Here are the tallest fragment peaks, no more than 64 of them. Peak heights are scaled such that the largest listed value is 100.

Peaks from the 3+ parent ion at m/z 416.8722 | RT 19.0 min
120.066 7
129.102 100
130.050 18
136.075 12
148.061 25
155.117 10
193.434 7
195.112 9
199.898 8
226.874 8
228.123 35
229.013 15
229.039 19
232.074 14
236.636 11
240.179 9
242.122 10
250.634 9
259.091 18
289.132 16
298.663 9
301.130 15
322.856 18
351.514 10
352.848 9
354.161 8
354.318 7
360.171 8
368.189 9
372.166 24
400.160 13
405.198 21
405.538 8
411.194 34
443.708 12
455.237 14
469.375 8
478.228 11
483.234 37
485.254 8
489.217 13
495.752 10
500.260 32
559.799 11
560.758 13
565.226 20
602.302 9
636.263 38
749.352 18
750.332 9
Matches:
* KAYHLAC[Carbamidomethyl]KEE, 99%
Mods: carbamidomethylation on C7
Molecular formula: C54H85N15O17S
Theoretical neutral mass: 1247.5969 Da
Explained intensity: 50%
Cleavages seen: 7 of 9
Peak assignments:
  130.050 y1-H2O
  136.075 imm. Y
  148.061 y1
  232.074 int. AC[Carbamidomethyl]
  242.122 b4-NH3^2
  250.634 b4^2
  259.091 y2-H2O
  289.132 int. C[Carbamidomethyl]K
  298.663 b5-NH3^2
  301.130 int. YH
  360.171 int. AC[Carbamidomethyl]K
  372.166 int. AYH
  405.198 y3
  411.194 prec-NH3^3
  443.708 y7^2
  483.234 b4-NH3
  485.254 int. AYHL
  500.260 b4
  560.758 y9^2
  565.226 y4
  636.263 y5
  749.352 y6

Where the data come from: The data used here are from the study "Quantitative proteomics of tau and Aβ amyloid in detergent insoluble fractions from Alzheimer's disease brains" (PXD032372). The sample was taken from Homo sapiens. The sample: material: frontal cortex; clinical group: Alzheimer's disease. The protein sample was treated with Lys-N for digestion. Mass spectrometer: Orbitrap Eclipse. Fragmentation method: HCD.